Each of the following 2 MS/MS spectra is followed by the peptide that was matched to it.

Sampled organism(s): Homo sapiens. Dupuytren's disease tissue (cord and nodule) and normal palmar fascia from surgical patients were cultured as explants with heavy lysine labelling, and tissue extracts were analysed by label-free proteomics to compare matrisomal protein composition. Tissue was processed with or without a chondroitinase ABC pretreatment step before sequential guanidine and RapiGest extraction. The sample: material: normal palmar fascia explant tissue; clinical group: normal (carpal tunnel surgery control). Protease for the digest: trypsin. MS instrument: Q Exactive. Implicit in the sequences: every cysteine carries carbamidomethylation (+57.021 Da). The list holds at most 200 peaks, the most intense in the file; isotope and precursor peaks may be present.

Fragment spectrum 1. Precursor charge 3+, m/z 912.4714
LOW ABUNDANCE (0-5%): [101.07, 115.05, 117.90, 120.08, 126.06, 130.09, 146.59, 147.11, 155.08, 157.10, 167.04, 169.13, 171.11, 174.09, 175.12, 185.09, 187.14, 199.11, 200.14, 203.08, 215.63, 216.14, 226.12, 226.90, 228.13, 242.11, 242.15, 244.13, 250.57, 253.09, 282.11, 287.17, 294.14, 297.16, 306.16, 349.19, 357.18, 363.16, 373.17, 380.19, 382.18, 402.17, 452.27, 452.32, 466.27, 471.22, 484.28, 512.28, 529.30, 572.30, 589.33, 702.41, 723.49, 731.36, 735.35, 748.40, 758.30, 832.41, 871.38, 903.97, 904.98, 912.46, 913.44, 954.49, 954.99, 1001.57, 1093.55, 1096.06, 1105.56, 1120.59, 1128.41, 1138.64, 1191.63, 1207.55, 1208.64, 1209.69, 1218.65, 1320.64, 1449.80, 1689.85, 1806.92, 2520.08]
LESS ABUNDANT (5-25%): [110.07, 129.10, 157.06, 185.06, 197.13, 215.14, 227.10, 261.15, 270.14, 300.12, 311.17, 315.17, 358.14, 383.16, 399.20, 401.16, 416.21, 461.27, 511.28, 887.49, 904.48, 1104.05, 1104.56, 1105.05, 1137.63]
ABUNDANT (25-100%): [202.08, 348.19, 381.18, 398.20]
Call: SNITIPSDTPEMLQAHINALQISNK
Estimated confidence: 0.99
Theoretical neutral mass: 2734.3960 Da | Backbone bonds with an ion: 16 of 24 | Taxon: Homo sapiens | Measured neutral mass: 2734.392 Da | Order not shown by the fragments: S1-N2, P6-D8, P10-M12, L13-Q14, H16-I17, N18-A19
Fragment ions: 147.11: y1, 261.15: y2, 348.19: y3, 461.27: y4, 589.33: y5, 702.41: y6, 887.49: y8, 1137.63: y10, 1208.64: y11, 1449.80: y13, 1806.92: y16, 903.97: y16^2+, 954.49: y17^2+, 1104.05: y20^2+, 202.08: b2, 315.17: b3, 416.21: b4, 529.30: b5, 129.10: y1-18, 130.09: y1-17, 244.13: y2-17, 572.30: y5-17, 1120.59: y10-17, 1191.63: y11-17, 185.06: b2-17, 297.16: b3-18, 398.20: b4-18, 511.28: b5-18, 512.28: b5-17, 174.09: a2, 287.17: a3, 157.10: internal-PS-28, 171.11: internal-TP-28, 185.09: internal-PS, 187.14: internal-IT-28, 197.13: internal-IT-18, 199.11: internal-TP, 200.14: internal-NI-28, 215.14: internal-IT, 227.10: internal-PE, 228.13: internal-NI, 242.15: internal-LQ, 282.11: internal-PSD-18, 300.12: internal-PSD, 358.14: internal-PEM, 401.16: internal-PSDT, 471.22: internal-PEML, 101.07: immonium Q, 110.07: immonium H, 203.08: b2 M+1, 216.14: internal-IT M+1, 349.19: y3 M+1, 402.17: internal-PSDT M+1, 954.99: y17^2+ M+1, 1104.56: y20^2+ M+1, 1105.05: y20^2+ M+2, 1105.56: y20^2+ M+3

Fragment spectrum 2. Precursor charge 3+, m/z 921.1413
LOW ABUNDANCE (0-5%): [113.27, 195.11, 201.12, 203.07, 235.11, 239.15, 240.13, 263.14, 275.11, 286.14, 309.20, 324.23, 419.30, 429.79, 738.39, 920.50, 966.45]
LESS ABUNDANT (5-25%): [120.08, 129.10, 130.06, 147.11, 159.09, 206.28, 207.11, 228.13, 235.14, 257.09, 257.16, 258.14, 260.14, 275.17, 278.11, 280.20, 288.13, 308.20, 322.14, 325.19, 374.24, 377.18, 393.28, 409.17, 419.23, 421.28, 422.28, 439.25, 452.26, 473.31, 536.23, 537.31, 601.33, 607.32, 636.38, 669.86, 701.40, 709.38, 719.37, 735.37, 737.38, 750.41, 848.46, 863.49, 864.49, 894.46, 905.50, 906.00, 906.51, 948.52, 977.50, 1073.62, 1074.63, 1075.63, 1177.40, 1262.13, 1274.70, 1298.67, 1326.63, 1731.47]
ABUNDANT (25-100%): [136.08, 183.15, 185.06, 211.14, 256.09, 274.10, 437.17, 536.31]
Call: DSAYVTWEPPIIDGGSPIINYVVQK
Estimated confidence: 0.99
Theoretical neutral mass: 2760.4010 Da | Backbone bonds with an ion: 13 of 24 | Taxon: Homo sapiens | Measured neutral mass: 2760.402 Da | Order not shown by the fragments: D1-S2, T6-E8, P9-D13, G14-S16, P17-I18, N20-Y21
Fragment ions: 147.11: y1, 275.17: y2, 374.24: y3, 473.31: y4, 750.41: y6, 863.49: y7, 1073.62: y9, 1274.70: y12, 905.50: y17^2+, 203.07: b2, 274.10: b3, 437.17: b4, 536.23: b5, 129.10: y1-18, 257.16: y2-18, 258.14: y2-17, 848.46: y16-17^2+, 185.06: b2-18, 256.09: b3-18, 183.15: internal-PI-28, 195.11: internal-PP, 201.12: internal-VT, 207.11: internal-AY-28, 211.14: internal-PI, 228.13: internal-IN, 235.11: internal-AY, 235.14: internal-YV-28, 260.14: internal-TW-28, 263.14: internal-YV, 278.11: internal-NY, 286.14: internal-IDG, 288.13: internal-TW, 308.20: internal-PPI, 377.18: internal-NYV, 421.28: internal-PPII, 439.25: internal-PIID, 536.31: internal-PPIID, 601.33: internal-PIINY, 136.08: immonium Y, 159.09: immonium W, 257.09: b3-18 M+1, 309.20: internal-PPI M+1, 422.28: internal-PPII M+1, 537.31: internal-PPIID M+1, 864.49: y7 M+1, 906.00: y17^2+ M+1, 1074.63: y9 M+1, 1075.63: y9 M+2
Likely co-fragmented peptide: ASYSGVSLFSNPVQYWEIQPSTFR [z=3] - 322.14: b3, 409.17: b4, 607.32: y5, 735.37: y6, 977.50: y8